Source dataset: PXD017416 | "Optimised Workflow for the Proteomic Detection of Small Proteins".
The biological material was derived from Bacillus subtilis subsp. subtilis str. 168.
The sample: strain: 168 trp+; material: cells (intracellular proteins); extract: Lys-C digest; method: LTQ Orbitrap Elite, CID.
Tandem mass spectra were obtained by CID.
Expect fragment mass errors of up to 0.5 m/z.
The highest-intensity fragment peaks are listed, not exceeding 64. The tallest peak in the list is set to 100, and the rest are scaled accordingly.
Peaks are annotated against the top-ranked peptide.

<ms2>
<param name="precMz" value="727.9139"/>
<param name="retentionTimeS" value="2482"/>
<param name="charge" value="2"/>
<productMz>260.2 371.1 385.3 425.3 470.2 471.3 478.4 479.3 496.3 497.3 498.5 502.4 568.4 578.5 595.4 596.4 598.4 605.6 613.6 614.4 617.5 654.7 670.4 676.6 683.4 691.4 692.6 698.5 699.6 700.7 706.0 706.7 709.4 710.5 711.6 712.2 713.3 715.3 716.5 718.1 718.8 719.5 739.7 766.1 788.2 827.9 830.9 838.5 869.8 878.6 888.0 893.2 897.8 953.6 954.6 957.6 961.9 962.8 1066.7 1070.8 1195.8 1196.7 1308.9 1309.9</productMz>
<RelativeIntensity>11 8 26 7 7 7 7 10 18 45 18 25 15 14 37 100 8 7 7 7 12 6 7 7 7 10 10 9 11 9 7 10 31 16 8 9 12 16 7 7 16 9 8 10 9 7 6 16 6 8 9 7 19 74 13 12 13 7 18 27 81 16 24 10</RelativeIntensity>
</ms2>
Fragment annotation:
y2	260.2
b3	385.3
y9++	479.3
y4	502.4
b5-NH3	578.5
b5	595.4
b11++	598.4
y5	617.5
y6-H2O	698.5
b7	739.7
b8	838.5
b9	953.6
b9 13C	954.6
y9	957.6
b10	1066.7
y10	1070.8
b11	1195.8
b11 13C	1196.7
b12	1308.9
b12 13C	1309.9
Sequence: RLDLPSGVDIEIK
Estimated probability: 0.99
Elemental formula: C64H111N17O21
Error: -0.5 ppm
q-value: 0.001
From protein: Small ribosomal subunit protein uS10 (rpsJ, P21471)
Taxon: Bacillus subtilis
Measured neutral mass: 1453.813 Da
Peptide ends: one end was not made by the enzyme